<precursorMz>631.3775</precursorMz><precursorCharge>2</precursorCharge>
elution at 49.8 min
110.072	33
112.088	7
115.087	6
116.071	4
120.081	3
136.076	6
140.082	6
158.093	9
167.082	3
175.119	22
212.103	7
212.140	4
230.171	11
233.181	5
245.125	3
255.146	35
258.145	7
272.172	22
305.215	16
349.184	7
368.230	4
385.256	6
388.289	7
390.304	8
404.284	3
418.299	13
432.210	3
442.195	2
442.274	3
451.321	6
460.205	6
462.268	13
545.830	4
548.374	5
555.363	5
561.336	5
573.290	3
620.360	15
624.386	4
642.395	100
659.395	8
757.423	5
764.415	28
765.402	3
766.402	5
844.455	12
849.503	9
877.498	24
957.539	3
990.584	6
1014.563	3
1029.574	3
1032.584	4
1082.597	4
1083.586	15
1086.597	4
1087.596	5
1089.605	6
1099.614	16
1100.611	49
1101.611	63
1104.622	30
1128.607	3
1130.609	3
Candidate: (tmtpro)-ISDSGLLPR
Match probability: 99%
Calculated monoisotopic mass: 1260.7362 Da
Error: +3.3 ppm
Matched intensity: 48%
From protein: Sodium channel protein type 5 subunit alpha (Scn5a, Q9JJV9)
Position in protein: 872-880
Order not fixed by the main ion series: none
Assigned peaks: immonium R-NH3 at 112.09 | y1-NH3 at 158.09 | y1 at 175.12 | y2-NH3 at 255.15 | int(SGL) at 258.15 | y2 at 272.17 | whole tag at 305.22 | y3-NH3 at 368.23 | y3 at 385.26 | a1 at 390.30 | b1 at 418.30 | y5 at 555.36 | b3 at 620.36 | y6-H2O at 624.39 | y6 at 642.40 | y7 at 757.42 | b5 at 764.42 | y8 at 844.46 | a6 at 849.50 | b6 at 877.50 | b7 at 990.58

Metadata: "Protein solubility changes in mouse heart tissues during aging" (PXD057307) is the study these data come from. The sample analysed here came from Mus musculus. Experimental condition: material: heart tissue; fraction: 40. The protease here was trypsin. Note that the data were acquired on Q Exactive HF with HCD fragmentation.